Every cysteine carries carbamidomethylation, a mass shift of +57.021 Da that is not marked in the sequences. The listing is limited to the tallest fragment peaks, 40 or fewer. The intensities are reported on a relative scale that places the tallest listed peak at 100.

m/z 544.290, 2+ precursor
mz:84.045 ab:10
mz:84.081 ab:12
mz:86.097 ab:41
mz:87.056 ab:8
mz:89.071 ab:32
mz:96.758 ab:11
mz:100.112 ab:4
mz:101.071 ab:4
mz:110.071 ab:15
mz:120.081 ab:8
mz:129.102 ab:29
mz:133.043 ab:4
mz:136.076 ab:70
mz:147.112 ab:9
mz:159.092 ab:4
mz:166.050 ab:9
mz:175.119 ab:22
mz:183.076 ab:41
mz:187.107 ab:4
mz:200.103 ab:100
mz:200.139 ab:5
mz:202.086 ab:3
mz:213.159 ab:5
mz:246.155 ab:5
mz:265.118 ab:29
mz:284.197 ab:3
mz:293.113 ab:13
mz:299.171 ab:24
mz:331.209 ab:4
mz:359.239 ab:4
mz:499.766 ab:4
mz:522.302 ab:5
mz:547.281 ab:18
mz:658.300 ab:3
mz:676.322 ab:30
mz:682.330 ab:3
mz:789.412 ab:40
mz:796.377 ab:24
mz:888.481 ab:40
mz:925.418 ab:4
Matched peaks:
- Imm-E-H2O, 84.045
- Imm-L/I, 86.097
- Imm-Q, 101.071
- y1, 175.119
- b2-NH3, 183.076
- b2, 200.103
- VL internal, 213.159
- b3, 299.171
- y3, 331.209
- y9-H2O(2+), 499.766
- y5, 547.281
- y6, 676.322
- y7, 789.412
- b8-H2O, 796.377
- y8, 888.481
Proposed peptide: AQVLESEGVR
Match confidence: firm, 99%
Formula: C45H78N14O17
Bonds covered: 6 of 9
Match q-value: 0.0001
Measured neutral mass: 1086.565 Da
Residues the ladder does not order: A1-Q2, S6-E7, G8-V9
Likely interfering peptide: YENCYIAR/2 at m/z 544.75, with y2 246.155, b2 293.113, y3 359.239, y4 522.302, y5 682.330, y7 925.418

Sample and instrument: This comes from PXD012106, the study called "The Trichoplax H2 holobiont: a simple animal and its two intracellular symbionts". Biological source: Trichoplax sp. H2. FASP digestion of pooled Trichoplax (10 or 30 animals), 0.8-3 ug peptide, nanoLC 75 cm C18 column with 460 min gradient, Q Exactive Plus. Experimental condition: material: whole animals. Peptides were generated by digestion with trypsin. Ions fragmented via HCD.